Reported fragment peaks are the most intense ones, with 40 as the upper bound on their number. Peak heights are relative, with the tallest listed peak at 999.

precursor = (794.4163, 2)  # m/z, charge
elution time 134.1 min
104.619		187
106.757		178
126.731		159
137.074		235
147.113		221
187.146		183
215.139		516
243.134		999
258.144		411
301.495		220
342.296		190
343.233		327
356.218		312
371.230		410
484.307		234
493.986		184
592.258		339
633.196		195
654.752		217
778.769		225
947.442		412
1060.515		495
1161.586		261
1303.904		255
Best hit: LELATLNQISDNEK
Estimated confidence: 99%
Mods: none; Calculated monoisotopic mass: 1586.8152 Da; Bonds covered: 5 of 13; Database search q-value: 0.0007; Protein: UTP--glucose-1-phosphate uridylyltransferase (LOC112288713, A9S087); Position in protein: 22-35; Organism: Physcomitrium patens; Observed mass: 1586.818 Da; Order taken from the database: L1-E2, A4-L6, N7-I9, S10-E13
Ion assignments:
- 147.113: y1
- 592.258: y5
- 947.442: y8
- 243.134: b2
- 356.218: b3
- 258.144: y2-H2O
- 215.139: a2

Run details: Species: Physcomitrium patens. Sample details: material: protonema; treatment: low light; mixed genotypes: wild type background (plastid roGFP2 sensor line) and gr1 knockout. Enzyme used for proteolysis: trypsin. Spectra were acquired by HCD fragmentation; the instrument was Q Exactive.